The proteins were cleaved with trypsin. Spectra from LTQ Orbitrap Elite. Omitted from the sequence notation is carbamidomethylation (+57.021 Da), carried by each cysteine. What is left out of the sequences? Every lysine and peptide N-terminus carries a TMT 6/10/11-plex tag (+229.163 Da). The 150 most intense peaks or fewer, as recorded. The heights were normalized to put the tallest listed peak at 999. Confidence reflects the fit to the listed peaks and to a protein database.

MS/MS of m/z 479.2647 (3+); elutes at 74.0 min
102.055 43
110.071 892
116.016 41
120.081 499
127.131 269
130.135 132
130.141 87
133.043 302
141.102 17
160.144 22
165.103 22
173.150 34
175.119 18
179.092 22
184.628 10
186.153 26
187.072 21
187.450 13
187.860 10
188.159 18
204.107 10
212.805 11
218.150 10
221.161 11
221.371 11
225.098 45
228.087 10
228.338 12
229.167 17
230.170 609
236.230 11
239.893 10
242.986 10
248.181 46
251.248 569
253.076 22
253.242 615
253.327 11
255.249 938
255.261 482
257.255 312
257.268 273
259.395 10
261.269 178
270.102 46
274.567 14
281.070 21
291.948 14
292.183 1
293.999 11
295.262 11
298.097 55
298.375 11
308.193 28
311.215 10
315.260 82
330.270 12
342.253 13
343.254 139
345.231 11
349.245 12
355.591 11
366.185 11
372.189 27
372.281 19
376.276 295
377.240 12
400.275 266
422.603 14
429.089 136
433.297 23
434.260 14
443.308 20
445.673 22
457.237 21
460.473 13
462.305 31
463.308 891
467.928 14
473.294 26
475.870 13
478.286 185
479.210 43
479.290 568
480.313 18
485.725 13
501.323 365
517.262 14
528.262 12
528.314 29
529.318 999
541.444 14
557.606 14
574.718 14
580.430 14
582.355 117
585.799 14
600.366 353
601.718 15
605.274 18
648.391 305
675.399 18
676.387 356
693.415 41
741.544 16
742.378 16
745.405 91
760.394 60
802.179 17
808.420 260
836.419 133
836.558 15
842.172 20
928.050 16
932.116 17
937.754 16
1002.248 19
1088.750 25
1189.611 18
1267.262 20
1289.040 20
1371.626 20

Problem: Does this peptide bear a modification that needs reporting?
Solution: Negative.

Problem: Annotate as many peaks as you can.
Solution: 376.276 -> y1 | 463.308 -> y2 | 600.366 -> y3 | 760.394 -> y4 | 343.254 -> b1 | 400.275 -> b2 | 529.318 -> b3 | 676.387 -> b4 | 836.419 -> b5 | 582.355 -> y3-18 | 372.189 -> y4-17^2 | 315.260 -> a1 | 372.281 -> a2 | 501.323 -> a3 | 648.391 -> a4 | 808.420 -> a5 | 187.072 -> int(GE) | 225.098 -> int(HS) | 270.102 -> int(CH-28) | 298.097 -> int(CH) | 102.055 -> immonium E | 110.071 -> immonium H | 120.081 -> immonium F | 133.043 -> immonium C(cam) | 230.170 -> intact tag | 127.131 -> tag reporter | 130.135 -> tag reporter | 130.141 -> tag reporter

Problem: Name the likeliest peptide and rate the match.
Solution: LGEFCHSK
Estimated confidence: very high, 99%

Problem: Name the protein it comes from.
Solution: E1 ubiquitin-activating enzyme (A0A3Q2E156), residues 175 to 182 (not unique: other genes encoding it, 1).

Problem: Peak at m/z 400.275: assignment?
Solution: That peak, m/z 400.275, is b2: the first 2 residues (LG), charge 1+.